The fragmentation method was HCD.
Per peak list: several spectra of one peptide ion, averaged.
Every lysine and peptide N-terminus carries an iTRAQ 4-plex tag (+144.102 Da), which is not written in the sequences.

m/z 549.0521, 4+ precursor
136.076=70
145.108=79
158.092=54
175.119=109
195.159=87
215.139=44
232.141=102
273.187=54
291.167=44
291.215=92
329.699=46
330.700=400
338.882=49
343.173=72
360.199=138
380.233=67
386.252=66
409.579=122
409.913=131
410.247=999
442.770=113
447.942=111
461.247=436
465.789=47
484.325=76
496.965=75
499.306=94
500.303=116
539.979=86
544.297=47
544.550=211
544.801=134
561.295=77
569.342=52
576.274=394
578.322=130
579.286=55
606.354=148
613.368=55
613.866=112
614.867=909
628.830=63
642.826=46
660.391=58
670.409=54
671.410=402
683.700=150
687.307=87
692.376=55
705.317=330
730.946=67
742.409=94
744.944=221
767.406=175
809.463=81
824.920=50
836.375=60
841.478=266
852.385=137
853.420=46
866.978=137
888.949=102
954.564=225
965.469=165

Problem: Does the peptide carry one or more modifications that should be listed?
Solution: No, there is none to report.

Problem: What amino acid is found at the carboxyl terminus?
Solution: Arginine, i.e. R.

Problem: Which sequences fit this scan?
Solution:
#1 KAGDVVRVDIFEDTQGR (confidence 99%)

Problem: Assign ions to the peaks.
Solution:
145.108  intact tag
158.092  y1-NH3
175.119  y1
232.141  y2
273.187  b3++
330.700  b4++
338.882  b7+++
343.173  y3-NH3
360.199  y3
380.233  b5++
410.247  b9+++
447.942  b10+++
461.247  y4
496.965  b11+++
499.306  b7-NH3++
539.979  b12+++
544.550  parent-H2O++++
544.801  parent-NH3++++
576.274  y5
578.322  b13+++
606.354  b9-NH3++
614.867  b9++
660.391  b4
671.410  b10++
687.307  y6-H2O
705.317  y6
744.944  b11++
767.406  y13++
809.463  b12++
824.920  y14++
852.385  y7
866.978  b13++
888.949  y16++
965.469  y8

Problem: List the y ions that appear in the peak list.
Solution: y1, y2, y3, y4, y5, y6, y7, y8, y13, y14 and y16.

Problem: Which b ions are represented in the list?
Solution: b3, b4, b5, b7, b9, b10, b11, b12 and b13.

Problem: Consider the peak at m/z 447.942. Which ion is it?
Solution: At m/z 447.942 the ion is b10+++, which denotes the first 10 residues (KAGDVVRVDI), charge 3+.